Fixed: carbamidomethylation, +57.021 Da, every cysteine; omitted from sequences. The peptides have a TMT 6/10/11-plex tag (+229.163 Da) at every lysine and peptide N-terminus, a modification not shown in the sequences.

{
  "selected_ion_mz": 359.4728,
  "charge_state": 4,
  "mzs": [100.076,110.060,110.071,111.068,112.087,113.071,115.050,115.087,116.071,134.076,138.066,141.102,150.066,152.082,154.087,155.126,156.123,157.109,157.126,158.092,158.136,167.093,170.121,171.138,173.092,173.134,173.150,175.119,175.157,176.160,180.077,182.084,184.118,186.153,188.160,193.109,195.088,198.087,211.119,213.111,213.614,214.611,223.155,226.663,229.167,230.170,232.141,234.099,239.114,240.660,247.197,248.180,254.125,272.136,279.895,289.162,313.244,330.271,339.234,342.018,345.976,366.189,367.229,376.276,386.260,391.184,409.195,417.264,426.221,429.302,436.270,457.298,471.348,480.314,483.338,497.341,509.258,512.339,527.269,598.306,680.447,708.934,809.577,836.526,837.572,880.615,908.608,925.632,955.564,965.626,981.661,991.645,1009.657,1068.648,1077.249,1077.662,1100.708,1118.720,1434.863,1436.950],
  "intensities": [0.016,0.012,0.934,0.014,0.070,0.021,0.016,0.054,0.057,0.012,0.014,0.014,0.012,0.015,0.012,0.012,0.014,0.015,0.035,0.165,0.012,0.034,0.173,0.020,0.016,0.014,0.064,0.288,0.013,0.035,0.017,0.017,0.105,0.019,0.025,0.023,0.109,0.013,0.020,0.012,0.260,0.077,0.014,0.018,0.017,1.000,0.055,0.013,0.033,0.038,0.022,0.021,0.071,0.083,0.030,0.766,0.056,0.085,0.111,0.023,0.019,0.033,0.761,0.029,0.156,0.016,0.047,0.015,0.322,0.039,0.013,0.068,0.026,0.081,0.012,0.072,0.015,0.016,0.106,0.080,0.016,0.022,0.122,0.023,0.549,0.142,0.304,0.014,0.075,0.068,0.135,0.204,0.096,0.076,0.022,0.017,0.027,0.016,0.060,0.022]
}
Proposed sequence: HLKATHGGR
How sure: firm, 99%
Mods: only the fixed ones
Calculated monoisotopic mass: 1433.8621 Da
Mass error: -0.0 ppm
Intensity explained: 79%
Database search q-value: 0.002
Protein's organism: Homo sapiens
Observed mass: 1433.862 Da
Residues the ladder does not order: none
Fragment annotation: whole tag (230.17) | imm. H (110.07) | y3 (289.16) | b1 (367.23) | b3 (837.57) | y4 (426.22) | b4 (908.61) | y1 (175.12) | y4(2+) (213.61) | b5-18 (991.65) | y1-17 (158.09) | a4 (880.62) | a5 (981.66) | a3 (809.58) | a1 (339.23) | internal HG (195.09) | y5 (527.27) | b1(2+) (184.12) | b5 (1009.66) | y3-17 (272.14) | b2 (480.31) | y6 (598.31) | y8 (1068.65) | y7 (955.56) | imm. R-17 (112.09) | p (1434.86) | y2 (232.14) | y4-17 (409.20) | internal KA (429.30) | b2(2+) (240.66) | internal HG-28 (167.09) | internal TH (239.11) | internal LK (471.35) | internal TH-28 (211.12) | internal AT (173.09) | internal GG (115.05) | y1-18 (157.11) | y5-18 (509.26)

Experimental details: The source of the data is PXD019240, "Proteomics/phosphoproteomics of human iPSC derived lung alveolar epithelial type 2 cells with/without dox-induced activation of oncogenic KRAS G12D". The sample under study is from Homo sapiens. Experimental condition: strain: iPSC line with NKX2-1 GFP and SFTPC tdTomato reporters; material: iPSC-derived alveolar epithelial type 2 cells; genotype: doxycycline-inducible KRAS G12D in AAVS1; extract: phosphopeptide enrichment; tmt mix: doxycycline vs vehicle. Protein digestion was performed with trypsin. Mass spectrometer used: Q Exactive HF-X. Multiply charged fragments may be listed at their singly charged m/z, since the data were charge-deconvoluted.